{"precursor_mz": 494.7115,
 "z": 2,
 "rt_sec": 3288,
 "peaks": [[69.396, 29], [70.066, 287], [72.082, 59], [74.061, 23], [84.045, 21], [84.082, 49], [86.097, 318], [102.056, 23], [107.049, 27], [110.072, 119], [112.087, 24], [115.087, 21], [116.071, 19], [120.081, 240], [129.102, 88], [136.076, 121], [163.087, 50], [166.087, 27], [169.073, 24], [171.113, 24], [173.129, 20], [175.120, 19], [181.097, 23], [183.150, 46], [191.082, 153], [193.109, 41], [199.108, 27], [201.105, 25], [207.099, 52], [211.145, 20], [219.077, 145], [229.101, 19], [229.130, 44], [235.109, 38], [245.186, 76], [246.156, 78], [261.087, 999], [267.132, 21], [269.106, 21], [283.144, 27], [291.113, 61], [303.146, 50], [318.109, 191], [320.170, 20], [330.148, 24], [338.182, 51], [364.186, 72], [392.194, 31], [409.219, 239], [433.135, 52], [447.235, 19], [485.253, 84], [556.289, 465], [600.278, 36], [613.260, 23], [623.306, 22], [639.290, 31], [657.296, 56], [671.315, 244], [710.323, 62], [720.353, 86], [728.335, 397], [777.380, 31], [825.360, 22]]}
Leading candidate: MADDAGAAGGPG-(amid) - 45%
Measured neutral mass: 987.408 Da
Peak labels:
229.130 y3
485.253 y7
556.289 y8
671.315 y9
318.109 b3
433.135 b4
283.144 int AGGP
70.066 P immonium

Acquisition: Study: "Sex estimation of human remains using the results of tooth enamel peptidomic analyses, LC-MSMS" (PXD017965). The biological material was derived from Homo sapiens. The study tests whether LC-MS/MS peptidomics of tooth enamel can estimate the sex of human remains by detecting X- and Y-chromosome amelogenin peptides. Teeth from 23 individuals of different archaeological age, preservation state and tooth generation (deciduous and permanent) were acid-etched and analysed. Two teeth were etched three times in succession; the others were etched once. Conditions of this sample: material: tooth enamel (archaeological remains). These peptides were analyzed without prior protease digestion. Spectra were acquired on Q Exactive.